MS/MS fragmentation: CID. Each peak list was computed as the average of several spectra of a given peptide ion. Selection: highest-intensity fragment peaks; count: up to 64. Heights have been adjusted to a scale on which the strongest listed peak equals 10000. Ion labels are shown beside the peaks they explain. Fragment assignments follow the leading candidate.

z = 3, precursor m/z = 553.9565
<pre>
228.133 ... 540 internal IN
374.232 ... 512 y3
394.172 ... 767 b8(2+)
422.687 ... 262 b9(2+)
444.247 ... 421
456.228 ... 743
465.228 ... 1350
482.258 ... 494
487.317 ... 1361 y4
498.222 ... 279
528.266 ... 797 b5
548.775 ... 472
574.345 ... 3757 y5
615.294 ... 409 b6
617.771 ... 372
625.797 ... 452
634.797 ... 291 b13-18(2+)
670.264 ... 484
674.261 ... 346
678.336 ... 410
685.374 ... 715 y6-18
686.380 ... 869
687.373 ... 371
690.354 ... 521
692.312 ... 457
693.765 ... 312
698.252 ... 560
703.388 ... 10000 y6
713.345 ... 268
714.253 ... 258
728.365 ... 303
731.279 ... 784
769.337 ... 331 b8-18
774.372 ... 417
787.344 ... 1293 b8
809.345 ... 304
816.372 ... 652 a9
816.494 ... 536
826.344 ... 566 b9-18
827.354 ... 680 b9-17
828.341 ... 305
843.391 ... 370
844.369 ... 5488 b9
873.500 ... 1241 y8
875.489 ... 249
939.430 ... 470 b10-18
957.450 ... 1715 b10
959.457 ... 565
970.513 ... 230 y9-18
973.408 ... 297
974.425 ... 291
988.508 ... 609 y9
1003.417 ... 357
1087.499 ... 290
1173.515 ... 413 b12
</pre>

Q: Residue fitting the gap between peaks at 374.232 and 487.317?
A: Here the gap is 113.085, a match for leucine or isoleucine (L/I) with its residue mass of 113.084.

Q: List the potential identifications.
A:
#1 IKGDNSGDGIESLINK [99%]

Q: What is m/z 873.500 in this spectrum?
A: What appears at m/z 873.500 is y8, namely the last 8 residues (GIESLINK), charge 1+.

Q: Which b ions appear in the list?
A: b5, b6, b8, b9, b10 and b12.

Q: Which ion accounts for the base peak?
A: m/z 703.388 corresponds to y6, i.e. the last 6 residues (ESLINK), charge 1+.